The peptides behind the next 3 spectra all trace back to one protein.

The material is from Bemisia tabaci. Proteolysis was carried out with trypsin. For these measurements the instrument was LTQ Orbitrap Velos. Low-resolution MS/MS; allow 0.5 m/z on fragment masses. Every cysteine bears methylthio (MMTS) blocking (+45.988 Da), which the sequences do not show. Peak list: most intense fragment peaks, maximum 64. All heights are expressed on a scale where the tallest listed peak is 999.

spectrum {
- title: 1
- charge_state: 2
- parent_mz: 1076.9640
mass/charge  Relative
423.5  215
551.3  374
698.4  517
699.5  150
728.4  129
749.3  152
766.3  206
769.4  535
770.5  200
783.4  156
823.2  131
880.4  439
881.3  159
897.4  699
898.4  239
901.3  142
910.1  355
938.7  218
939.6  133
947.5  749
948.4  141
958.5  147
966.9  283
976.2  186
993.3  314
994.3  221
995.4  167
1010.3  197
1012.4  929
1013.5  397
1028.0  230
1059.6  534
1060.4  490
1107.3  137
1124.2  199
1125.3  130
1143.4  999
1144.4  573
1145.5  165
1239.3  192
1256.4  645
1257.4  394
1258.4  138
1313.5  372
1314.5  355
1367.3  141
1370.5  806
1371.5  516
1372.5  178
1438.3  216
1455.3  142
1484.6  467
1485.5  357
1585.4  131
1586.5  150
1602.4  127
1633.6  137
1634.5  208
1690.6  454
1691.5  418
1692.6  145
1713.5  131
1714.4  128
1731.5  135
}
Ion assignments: 551.3 is y4; 698.4 is y5; 699.5 is y5+i; 766.3 is b7-NH3; 769.4 is y6; 770.5 is y6+i; 783.4 is b7; 823.2 is b8-NH3; 897.4 is y7; 898.4 is y7+i; 910.1 is y16^2; 966.9 is y17^2; 1010.3 is b10; 1012.4 is y8; 1013.5 is y8+i; 1124.2 is b11-NH3; 1125.3 is b11-NH3+i; 1143.4 is y9; 1144.4 is y9+i; 1239.3 is b12-NH3; 1256.4 is b12 or y10; 1313.5 is y11; 1314.5 is y11+i; 1367.3 is b13-NH3; 1370.5 is y12; 1371.5 is y12+i; 1438.3 is b14-NH3; 1455.3 is b14; 1484.6 is y13; 1485.5 is y13+i; 1585.4 is b15-NH3; 1586.5 is b15-NH3+i; 1602.4 is b15; 1633.6 is y14; 1690.6 is y15; 1691.5 is y15+i; 1713.5 is b16-NH3; 1714.4 is b16-NH3+i
Peptide call: YGNQGCNGGLMDQAFQYIK (firm, 99%)

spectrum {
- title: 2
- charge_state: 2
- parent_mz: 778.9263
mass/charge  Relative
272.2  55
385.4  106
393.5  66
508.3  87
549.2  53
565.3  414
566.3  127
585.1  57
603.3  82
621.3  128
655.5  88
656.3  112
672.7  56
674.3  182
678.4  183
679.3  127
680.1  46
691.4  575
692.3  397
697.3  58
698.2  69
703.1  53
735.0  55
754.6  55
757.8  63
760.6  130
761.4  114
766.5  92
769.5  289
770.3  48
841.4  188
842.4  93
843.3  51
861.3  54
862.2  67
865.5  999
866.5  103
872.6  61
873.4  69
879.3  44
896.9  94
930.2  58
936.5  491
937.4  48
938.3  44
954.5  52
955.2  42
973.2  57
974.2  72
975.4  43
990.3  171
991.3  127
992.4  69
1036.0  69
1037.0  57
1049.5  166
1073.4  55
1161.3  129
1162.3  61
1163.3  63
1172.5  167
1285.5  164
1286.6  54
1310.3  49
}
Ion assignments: 272.2 is y2; 508.3 is b5; 565.3 is y5-H2O; 603.3 is b6-H2O; 621.3 is b6; 674.3 is b7-H2O; 697.3 is y6; 865.5 is y8; 866.5 is y8+i; 936.5 is y9; 937.4 is y9+i; 1049.5 is y10; 1073.4 is b11; 1172.5 is b12; 1285.5 is b13; 1286.6 is b13+i
Peptide call: DASSFLAPANVVLPR (firm, 99%)

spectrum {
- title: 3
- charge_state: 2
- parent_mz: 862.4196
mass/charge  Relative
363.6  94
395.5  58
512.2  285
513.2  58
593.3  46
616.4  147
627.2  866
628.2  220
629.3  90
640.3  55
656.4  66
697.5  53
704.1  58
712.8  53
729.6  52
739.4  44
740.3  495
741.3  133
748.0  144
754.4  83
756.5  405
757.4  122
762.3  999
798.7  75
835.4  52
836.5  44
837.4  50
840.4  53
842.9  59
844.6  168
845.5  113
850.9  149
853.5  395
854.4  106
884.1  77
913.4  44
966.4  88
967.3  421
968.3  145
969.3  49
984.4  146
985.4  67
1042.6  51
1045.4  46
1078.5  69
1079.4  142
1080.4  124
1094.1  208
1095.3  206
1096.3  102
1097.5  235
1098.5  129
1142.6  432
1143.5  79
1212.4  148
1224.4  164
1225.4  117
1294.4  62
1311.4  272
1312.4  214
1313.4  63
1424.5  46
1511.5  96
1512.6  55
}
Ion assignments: 512.2 is y4; 513.2 is y4+i; 627.2 is y5; 628.2 is y5+i; 656.4 is y11^2; 712.8 is y12^2; 739.4 is b7-H2O; 740.3 is y6 or b7-NH3; 756.5 is y13^2; 853.5 is precursor-H2O^2; 966.4 is b9-H2O; 967.3 is y8; 968.3 is y8+i; 984.4 is b9; 985.4 is b9+i; 1079.4 is b10-H2O; 1095.3 is y9; 1096.3 is y9+i; 1097.5 is b10; 1098.5 is b10+i; 1212.4 is b11; 1224.4 is y10; 1225.4 is y10+i; 1294.4 is y11-NH3; 1311.4 is y11; 1312.4 is y11+i; 1424.5 is y12; 1511.5 is y13; 1512.6 is y13+i
Peptide call: LVSLSEQNLIDCSTR (firm, 99%)

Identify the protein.
Cathepsin L (BEMITA_LOCUS4250, A0A9P0A2I1).

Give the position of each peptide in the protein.
DASSFLAPANVVLPR (110-124), LVSLSEQNLIDCSTR (166-180), YGNQGCNGGLMDQAFQYIK (181-199).

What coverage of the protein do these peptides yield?
Sequence coverage: 49/339 residues, 14%.